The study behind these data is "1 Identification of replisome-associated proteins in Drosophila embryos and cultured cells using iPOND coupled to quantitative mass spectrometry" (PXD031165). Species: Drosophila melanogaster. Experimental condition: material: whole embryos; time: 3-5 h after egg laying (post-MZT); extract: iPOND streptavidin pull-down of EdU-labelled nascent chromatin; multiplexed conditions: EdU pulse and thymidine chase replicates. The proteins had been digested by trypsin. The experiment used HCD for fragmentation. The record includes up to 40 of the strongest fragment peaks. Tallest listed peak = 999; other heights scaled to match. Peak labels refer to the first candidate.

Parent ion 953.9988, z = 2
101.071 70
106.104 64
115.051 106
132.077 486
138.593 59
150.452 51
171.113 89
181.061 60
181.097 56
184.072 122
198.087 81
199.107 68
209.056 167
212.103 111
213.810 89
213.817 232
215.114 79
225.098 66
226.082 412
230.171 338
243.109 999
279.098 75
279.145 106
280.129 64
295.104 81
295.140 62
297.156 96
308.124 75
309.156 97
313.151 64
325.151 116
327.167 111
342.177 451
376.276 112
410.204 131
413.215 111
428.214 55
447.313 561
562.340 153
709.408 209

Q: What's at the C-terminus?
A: K, lysine.

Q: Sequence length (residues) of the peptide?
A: Residues: 15.

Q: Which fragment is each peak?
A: y1 +K[+229.1629] = 376.276; y2 +A = 447.313; y3 +D = 562.340; y4 +F = 709.408; b2 +NQ = 243.109; b3 +V = 342.177; b4 +A = 413.215; b2-H2O = 225.098; b2-NH3 = 226.082; b3-NH3 = 325.151; a2 = 215.114; int. VA = 171.113; int. PT-H2O = 181.097; int. PT = 199.107; int. NP = 212.103; int. NPT-H2O = 295.140; int. PTQ-H2O = 309.156; int. NPT = 313.151; int. PTQ = 327.167; int. PTQT = 428.214; imm Q = 101.071; cleaved tag = 230.171

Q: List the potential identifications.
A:
1. NQVAMNPTQTIFDAK[+229.1629]: high, 99%

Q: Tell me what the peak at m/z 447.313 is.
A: m/z 447.313 represents y2, namely the last 2 residues (AK), charge 1+.

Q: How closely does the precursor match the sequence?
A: The error is +0.5 ppm, given a calculated m/z of 953.9983.

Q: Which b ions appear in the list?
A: b2, b3 and b4.